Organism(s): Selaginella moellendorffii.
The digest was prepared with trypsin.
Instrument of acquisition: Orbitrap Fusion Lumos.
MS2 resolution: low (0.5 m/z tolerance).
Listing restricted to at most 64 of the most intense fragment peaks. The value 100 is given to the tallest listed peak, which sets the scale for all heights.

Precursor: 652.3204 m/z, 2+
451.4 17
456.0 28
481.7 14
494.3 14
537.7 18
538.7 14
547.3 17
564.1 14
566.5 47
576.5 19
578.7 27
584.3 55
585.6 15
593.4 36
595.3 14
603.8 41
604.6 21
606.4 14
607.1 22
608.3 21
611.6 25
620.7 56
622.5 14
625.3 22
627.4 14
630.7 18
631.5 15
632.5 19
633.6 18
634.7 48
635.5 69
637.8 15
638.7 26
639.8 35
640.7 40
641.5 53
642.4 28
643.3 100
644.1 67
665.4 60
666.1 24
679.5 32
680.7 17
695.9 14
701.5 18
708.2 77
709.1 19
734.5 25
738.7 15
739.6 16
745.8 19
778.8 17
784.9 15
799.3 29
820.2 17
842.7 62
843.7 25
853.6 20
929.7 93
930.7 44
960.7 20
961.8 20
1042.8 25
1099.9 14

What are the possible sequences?
M[Oxidation]GGLSYLDYLR (prob. 0.99)

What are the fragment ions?
mz,ion
451.4,y3
566.5,y4
625.3,b6
643.3,p-H2O++
679.5,y5
680.7,y5 isotope
842.7,y6
843.7,y6 isotope
853.6,b8
929.7,y7
930.7,y7 isotope
1042.8,y8
1099.9,y9

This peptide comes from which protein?
Peptidase M16C associated domain-containing protein (SELMODRAFT_419272, D8S8E0), residues 763 to 773 (shared; other genes: 1).

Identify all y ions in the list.
y3, y4, y5, y6, y7, y8 and y9.

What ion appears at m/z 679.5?
The peak at m/z 679.5 is the ion y5, which here means the last 5 residues (LDYLR), charge 1+.

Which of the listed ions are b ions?
b6 and b8.